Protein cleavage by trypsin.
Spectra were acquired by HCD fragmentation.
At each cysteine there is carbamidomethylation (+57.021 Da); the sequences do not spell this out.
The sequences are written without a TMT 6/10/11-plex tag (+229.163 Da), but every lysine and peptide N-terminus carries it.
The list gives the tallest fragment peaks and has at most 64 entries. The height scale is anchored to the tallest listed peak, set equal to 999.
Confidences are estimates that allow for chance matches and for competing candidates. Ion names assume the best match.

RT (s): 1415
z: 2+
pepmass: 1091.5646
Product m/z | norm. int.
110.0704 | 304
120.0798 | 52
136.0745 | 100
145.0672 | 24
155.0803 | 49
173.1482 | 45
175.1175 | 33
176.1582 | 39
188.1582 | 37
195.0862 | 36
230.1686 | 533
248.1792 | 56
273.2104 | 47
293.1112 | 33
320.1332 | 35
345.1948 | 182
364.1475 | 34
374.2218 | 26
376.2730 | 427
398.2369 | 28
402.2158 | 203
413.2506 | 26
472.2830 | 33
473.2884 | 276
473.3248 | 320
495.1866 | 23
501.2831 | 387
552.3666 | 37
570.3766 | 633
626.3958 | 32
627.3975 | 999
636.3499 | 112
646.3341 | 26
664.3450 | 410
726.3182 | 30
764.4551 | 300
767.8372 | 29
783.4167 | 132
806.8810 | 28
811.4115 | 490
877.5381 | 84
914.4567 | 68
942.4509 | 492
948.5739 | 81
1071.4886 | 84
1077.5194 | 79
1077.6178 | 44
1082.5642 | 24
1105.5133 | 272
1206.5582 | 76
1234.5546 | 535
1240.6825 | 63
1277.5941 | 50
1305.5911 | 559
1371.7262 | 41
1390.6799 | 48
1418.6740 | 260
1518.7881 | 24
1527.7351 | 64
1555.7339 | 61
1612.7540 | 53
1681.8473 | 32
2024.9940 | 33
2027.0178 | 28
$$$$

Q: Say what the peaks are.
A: y1 +K 376.2730; y2 +P 473.3248; y3 +P 570.3766; y4 +G 627.3975; y5 +H 764.4551; y6 +L 877.5381; y7 +A 948.5739; y8 +E 1077.6178; y9 +Y 1240.6825; y10 +M 1371.7262; y11 +F 1518.7881; y12 +Y 1681.8473; b1 +D 345.1948; b2 +G 402.2158; b3 +V 501.2831; b4 +Y 664.3450; b5 +F 811.4115; b6 +M 942.4509; b7 +Y 1105.5133; b8 +E 1234.5546; b9 +A 1305.5911; b10 +L 1418.6740; b11 +H 1555.7339; b12 +G 1612.7540; b12++ 806.8810; y3-H2O 552.3666; b4-H2O 646.3341; a2 374.2218; a3 473.2884; a4 636.3499; a5 783.4167; a6 914.4567; a7 1077.5194; a8 1206.5582; a9 1277.5941; a10 1390.6799; a11 1527.7351; precursor-H2O++ 1082.5642; internal-GP 155.0803; internal-HG 195.0862; internal-YE 293.1112; internal-YEA 364.1475; internal-MYEA 495.1866; immonium H 110.0704; immonium F 120.0798; immonium Y 136.0745; whole tag 230.1686

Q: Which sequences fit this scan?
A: DGVYFMYEALHGPPK
Estimated confidence: 0.99
Next best: none in contention

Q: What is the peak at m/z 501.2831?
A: The signal at m/z 501.2831 is annotated b3: the first 3 residues (DGV), charge 1+.

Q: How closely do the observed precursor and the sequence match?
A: The computed m/z is 1091.5740; the error is therefore -8.6 ppm.

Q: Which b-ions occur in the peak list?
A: b1, b2, b3, b4, b5, b6, b7, b8, b9, b10, b11 and b12.